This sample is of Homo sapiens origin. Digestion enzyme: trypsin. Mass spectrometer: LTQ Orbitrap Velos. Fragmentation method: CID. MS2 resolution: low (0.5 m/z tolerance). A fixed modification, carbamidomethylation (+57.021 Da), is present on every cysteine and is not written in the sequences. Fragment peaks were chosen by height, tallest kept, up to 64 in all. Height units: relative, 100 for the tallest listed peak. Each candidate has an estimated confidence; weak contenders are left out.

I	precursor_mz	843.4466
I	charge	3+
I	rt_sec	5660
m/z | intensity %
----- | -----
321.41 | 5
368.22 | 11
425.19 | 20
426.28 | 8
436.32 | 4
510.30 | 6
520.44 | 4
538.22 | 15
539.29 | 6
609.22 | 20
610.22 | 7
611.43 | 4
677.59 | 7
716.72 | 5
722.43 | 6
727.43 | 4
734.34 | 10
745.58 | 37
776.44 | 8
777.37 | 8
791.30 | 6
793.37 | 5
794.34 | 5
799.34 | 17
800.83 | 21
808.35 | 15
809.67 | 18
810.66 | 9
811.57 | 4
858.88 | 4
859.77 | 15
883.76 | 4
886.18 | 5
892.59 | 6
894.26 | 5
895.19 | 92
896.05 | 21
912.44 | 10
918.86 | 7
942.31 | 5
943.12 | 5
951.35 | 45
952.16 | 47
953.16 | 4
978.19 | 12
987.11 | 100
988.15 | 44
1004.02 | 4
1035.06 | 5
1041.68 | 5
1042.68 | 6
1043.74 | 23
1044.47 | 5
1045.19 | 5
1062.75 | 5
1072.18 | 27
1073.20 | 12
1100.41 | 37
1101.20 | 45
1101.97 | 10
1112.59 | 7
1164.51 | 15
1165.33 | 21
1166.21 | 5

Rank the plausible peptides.
EAGAGGLAIAVEGPSK[+8.0142]AEISFEDR[+10.0083]K[+8.0142] (0.99)

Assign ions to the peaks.
321.41 y2; 368.22 b5-H2O; 425.19 b6-H2O; 436.32 y3; 520.44 b12^2+; 538.22 b7-H2O; 539.29 b7-H2O iso1; 609.22 b8-H2O; 610.22 b8-H2O iso1; 722.43 b9-H2O; 734.34 y21^3+; 745.58 y13^2+; 793.37 b10-H2O; 799.34 y6; 859.77 y15^2+; 895.19 y16^2+; 912.44 y7; 951.35 y17^2+; 978.19 y18-H2O^2+; 987.11 y18^2+; 1041.68 y8; 1043.74 y19^2+; 1072.18 y20^2+; 1100.41 y21^2+; 1112.59 y9; 1164.51 y23^2+

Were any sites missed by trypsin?
No site was missed.

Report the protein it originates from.
Filamin-A (FLNA, P21333), residues 2265 to 2289.

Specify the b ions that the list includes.
b12.